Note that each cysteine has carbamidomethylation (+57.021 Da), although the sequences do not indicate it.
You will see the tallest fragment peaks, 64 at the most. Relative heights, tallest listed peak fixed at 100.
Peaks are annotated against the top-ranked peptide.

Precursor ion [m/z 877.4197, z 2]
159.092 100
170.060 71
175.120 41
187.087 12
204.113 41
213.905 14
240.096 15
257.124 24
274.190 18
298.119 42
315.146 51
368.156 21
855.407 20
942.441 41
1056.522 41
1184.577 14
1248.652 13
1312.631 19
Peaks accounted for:
ion	m/z
y1 +R	175.120
y2 +V	274.190
y7	855.407
y8 +S	942.441
b2 +WQ	315.146
b2-NH3	298.119
QQ internal	257.124
imm(W)	159.092
Suggested sequence: WQQQQLSSFM[Oxidation]AEVR
Assignment confidence: probable, 90%
Molecular formula: C76H116N22O24S | Precursor mass error: -0.3 ppm | Measured neutral mass: 1752.825 Da | Residues whose order the peaks leave open: W1-Q2, Q3-L6, S8-E12

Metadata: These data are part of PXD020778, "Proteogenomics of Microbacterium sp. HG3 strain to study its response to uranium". Organism(s): Microbacterium sp. Sample details: strain: HG3. enzyme=trypsin. The mass spectrometer was Q Exactive HF.